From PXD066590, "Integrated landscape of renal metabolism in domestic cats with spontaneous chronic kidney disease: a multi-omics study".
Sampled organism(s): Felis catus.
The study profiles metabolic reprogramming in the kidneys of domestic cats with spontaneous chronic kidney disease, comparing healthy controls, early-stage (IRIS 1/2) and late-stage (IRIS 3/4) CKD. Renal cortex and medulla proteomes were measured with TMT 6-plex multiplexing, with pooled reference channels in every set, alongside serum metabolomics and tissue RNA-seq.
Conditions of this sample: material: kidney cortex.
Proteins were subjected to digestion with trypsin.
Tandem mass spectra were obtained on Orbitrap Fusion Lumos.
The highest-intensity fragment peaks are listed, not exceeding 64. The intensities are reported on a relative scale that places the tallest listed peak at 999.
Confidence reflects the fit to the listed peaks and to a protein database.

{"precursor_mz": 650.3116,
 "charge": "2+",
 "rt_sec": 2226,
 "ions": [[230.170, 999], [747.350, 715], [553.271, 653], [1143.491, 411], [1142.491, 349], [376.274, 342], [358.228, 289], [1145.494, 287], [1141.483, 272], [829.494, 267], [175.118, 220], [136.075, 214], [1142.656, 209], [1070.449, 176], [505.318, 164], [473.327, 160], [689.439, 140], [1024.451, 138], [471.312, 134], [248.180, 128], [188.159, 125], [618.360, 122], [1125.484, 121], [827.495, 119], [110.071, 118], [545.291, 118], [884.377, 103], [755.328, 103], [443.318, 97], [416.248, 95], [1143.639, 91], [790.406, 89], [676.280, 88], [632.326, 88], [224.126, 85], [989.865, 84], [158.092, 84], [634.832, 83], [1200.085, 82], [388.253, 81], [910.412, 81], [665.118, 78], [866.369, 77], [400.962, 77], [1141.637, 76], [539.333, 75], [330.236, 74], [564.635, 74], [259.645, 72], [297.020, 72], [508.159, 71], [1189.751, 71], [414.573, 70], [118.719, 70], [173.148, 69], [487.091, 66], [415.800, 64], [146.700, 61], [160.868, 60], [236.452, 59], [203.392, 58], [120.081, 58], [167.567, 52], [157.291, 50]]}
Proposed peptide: [TMT6plex]-WESDYNTR (0.99)
Mods: a TMT 6/10/11-plex tag on the N-terminus
Formula: C54[13C]4H83N14[15N]O19
Error: -0.6 ppm
Intensity explained: 38%
Bonds covered: 7 of 7
Precursor neutral mass: 1298.609 Da
Order not shown by the fragments: none
Labelled peaks:
136.075,imm Y
158.092,y(1)-NH3+
175.118,y(1)+
230.170,whole tag
388.253,a(1)+
416.248,b(1)+
545.291,b(2)+
553.271,y(4)+
632.326,b(3)+
747.350,b(4)+
755.328,y(6)+
866.369,y(7)-H2O+
884.377,y(7)+
910.412,b(5)+
1024.451,b(6)+